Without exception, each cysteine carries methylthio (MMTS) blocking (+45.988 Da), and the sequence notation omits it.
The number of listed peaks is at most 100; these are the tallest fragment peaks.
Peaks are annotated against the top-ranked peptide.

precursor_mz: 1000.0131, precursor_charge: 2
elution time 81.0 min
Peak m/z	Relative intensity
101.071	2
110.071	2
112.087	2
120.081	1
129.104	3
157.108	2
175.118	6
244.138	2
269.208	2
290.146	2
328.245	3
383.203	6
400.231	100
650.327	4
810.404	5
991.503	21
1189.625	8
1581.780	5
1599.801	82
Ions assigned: 175.12 [y1]; 650.33 [y5]; 1189.63 [y10]; 1599.80 [y14]; 400.23 [b3]; 810.40 [b7]; 157.11 [y1-H2O]; 1581.78 [y14-H2O]; 383.20 [b3-NH3]; 991.50 [parent-NH3++]; 101.07 [Q immonium]; 112.09 [R-NH3 immonium]; 120.08 [F immonium]
Proposed peptide: RKDPPSEPSLLEAEFQR, 0.90
Molecular formula: C87H139N25O29 | Precursor mass error: -2.7 ppm | Bonds covered: 4 of 16 | Protein: Receptor-type tyrosine-protein phosphatase C (PTPRC, A0A8V0YFC8) | Taxon: Gallus gallus | Measured neutral mass: 1998.012 Da

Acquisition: The sample was obtained from Gallus gallus. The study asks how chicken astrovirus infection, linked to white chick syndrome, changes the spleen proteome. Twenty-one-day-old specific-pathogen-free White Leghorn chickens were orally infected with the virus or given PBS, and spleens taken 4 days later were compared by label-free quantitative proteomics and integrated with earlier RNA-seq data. Recorded for this sample: strain: specific-pathogen-free White Leghorn; material: spleen; time: 4 days post-infection. The enzyme used for digestion was trypsin. Acquired on Q Exactive.